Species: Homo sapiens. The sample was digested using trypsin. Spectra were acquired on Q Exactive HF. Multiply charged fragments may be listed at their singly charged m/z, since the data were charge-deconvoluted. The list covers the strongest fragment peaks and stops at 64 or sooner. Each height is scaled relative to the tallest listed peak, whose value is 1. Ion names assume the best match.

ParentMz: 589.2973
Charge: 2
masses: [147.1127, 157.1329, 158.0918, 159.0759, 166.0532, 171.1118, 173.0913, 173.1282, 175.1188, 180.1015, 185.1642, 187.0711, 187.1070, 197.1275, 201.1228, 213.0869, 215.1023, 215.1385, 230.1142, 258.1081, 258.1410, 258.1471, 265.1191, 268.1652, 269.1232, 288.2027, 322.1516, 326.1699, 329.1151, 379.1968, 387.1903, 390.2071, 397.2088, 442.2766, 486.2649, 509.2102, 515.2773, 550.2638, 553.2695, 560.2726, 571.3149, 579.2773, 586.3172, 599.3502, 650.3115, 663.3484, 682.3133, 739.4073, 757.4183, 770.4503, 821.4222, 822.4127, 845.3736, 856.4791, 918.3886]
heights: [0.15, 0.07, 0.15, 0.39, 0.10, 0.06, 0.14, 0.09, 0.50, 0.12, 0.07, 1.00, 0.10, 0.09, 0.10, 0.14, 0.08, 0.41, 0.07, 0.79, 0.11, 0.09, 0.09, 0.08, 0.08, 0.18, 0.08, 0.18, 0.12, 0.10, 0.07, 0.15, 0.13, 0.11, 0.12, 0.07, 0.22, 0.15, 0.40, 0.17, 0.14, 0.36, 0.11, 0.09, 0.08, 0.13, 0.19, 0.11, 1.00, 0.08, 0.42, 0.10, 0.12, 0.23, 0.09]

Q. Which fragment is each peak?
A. y1-NH3 at 158.09, a2 at 159.08, y1 at 175.12, b2 at 187.07, a3 at 230.11, b3 at 258.11, y2 at 322.15, y4-CH4SO at 486.26, y4 at 550.26, y5-CH4SO at 599.35, y5 at 663.35, y7-CH4SO at 757.42, y7 at 821.42

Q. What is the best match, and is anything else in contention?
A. DAAVGTLVEM[+15.9949]R (near certain)

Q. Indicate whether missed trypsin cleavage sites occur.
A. Zero.

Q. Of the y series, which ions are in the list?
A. y1, y2, y4, y5 and y7.